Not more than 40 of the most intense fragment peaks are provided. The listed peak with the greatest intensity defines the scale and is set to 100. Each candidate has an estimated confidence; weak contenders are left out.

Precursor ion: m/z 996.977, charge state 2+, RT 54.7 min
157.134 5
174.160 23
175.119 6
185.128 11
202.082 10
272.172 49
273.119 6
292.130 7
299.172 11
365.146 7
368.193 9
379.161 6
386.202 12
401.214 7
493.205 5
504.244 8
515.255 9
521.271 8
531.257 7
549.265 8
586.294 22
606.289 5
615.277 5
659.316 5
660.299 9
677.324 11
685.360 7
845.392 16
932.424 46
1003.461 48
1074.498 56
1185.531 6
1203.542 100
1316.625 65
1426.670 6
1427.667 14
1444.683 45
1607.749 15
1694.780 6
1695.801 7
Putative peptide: LANSYQIEAASC(+57.02)VANEPR
How sure: firm, 99%
PTMs: carbamidomethylation on C12
Formula: C83H133N25O30S
Calculated mass: 1991.9371 Da
Species: Entamoeba histolytica
Observed mass: 1991.939 Da
Residues whose order the peaks leave open: L1-A2
What each peak is: 157.134 is a2+; 175.119 is y1+; 185.128 is b2+; 202.082 is NS internal; 272.172 is y2+; 273.119 is ANS internal; 292.130 is YQ internal; 299.172 is b3+; 365.146 is NSY internal; 368.193 is b4-H2O+; 379.161 is SYQ internal; 386.202 is b4+; 401.214 is y3+; 493.205 is NSYQ internal; 515.255 is y4+; 521.271 is a5+; 531.257 is b5-H2O+; 549.265 is b5+; 586.294 is y5+; 659.316 is b6-H2O+; 660.299 is b6-NH3+; 677.324 is b6+; 685.360 is y6+; 845.392 is y7+; 932.424 is y8+; 1003.461 is y9+; 1074.498 is y10+; 1185.531 is y11-H2O+; 1203.542 is y11+; 1316.625 is y12+; 1426.670 is y13-H2O+; 1427.667 is y13-NH3+; 1444.683 is y13+; 1607.749 is y14+; 1694.780 is y15+

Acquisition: Sample source (organism): Entamoeba histolytica HM-1:IMSS. Sample conditions: strain: HM-1:IMSS; material: trophozoites; genotype: HA-EhRacM overexpression; treatment: DSP crosslinking; medium: BIS medium; extract: anti-HA co-immunoprecipitation eluate. The sample was digested using trypsin. The instrument in this experiment was Orbitrap Fusion Lumos.